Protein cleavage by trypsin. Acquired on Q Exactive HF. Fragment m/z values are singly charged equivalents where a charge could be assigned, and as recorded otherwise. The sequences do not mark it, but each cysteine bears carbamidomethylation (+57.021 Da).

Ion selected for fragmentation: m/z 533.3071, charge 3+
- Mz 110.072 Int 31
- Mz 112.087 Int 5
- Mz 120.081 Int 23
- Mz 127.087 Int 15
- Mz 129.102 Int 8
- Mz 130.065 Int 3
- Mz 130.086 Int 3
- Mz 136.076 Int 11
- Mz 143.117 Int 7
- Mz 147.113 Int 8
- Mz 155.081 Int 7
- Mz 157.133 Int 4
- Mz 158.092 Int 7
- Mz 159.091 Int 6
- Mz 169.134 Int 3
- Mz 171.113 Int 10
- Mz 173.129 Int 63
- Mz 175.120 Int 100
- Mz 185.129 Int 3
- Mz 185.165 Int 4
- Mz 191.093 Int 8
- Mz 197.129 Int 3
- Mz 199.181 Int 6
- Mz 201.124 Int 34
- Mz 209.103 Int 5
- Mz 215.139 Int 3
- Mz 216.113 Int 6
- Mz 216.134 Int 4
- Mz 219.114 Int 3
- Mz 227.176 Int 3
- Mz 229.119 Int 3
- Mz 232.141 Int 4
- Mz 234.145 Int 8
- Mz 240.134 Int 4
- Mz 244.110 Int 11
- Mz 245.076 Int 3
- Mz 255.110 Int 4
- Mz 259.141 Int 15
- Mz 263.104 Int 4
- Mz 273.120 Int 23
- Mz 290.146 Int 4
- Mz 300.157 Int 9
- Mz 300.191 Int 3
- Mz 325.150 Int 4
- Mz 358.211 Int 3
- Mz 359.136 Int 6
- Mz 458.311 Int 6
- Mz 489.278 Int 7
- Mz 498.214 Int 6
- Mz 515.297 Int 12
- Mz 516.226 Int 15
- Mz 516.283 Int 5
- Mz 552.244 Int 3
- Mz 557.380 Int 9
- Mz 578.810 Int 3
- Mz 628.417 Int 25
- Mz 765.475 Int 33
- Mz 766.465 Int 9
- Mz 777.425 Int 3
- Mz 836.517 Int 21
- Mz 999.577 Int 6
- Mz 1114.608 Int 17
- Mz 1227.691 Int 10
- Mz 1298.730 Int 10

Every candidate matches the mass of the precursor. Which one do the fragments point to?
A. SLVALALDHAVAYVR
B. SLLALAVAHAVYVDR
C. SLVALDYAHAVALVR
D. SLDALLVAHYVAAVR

(C)
The counts of b and y ions that match are 6 for A, 3 for B, 12 for C and 2 for D.

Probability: 99%
Peaks accounted for: [(110.07, "imm H"), (112.09, "imm R-NH3"), (136.08, "imm Y"), (143.12, "int VA-CO"), (157.13, "int AL-CO"), (158.09, "y1-NH3+"), (171.11, "int VA"), (173.13, "a2+"), (175.12, "y1+"), (185.13, "int AL"), (201.12, "b2+"), (209.10, "int AH"), (229.12, "int LD"), (300.16, "int ALD"), (300.19, "b3+"), (458.31, "y4+"), (557.38, "y5+"), (628.42, "y6+"), (765.48, "y7+"), (836.52, "y8+"), (999.58, "y9+"), (1114.61, "y10+"), (1227.69, "y11+"), (1298.73, "y12+")]